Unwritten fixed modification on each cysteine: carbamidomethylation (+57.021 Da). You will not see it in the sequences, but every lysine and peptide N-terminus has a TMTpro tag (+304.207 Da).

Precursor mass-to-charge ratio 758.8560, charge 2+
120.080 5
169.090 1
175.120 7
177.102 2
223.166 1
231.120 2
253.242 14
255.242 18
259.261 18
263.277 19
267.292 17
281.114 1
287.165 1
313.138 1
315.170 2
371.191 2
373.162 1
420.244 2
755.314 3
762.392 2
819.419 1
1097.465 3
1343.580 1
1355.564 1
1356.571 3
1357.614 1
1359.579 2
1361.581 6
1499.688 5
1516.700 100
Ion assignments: 175.120 (y1), 755.314 (y6), 1097.465 (y9), 420.244 (b1), 762.392 (b4), 819.419 (b5), 1516.700 (precursor), 120.080 (F immonium)
Peptide call: DNVEGFSCER, 90%
Molecular formula: C56[13C]7H98N16[15N]2O23S
Error: +1.7 ppm
Matched intensity: 51%
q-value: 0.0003
Neutral mass: 1515.697 Da
Residues the ladder does not order: N2-E4, F6-E9

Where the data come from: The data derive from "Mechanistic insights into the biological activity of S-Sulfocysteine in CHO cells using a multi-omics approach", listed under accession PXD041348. The biological material was derived from Cricetulus griseus. Recorded for this sample: run type: fraction series; strain: CHO-K1 GS; material: cells; extract: tryptic peptides, high pH reversed-phase fraction; fraction: fraction 1. Digestion of the proteins employed trypsin. Instrument | timsTOF Pro.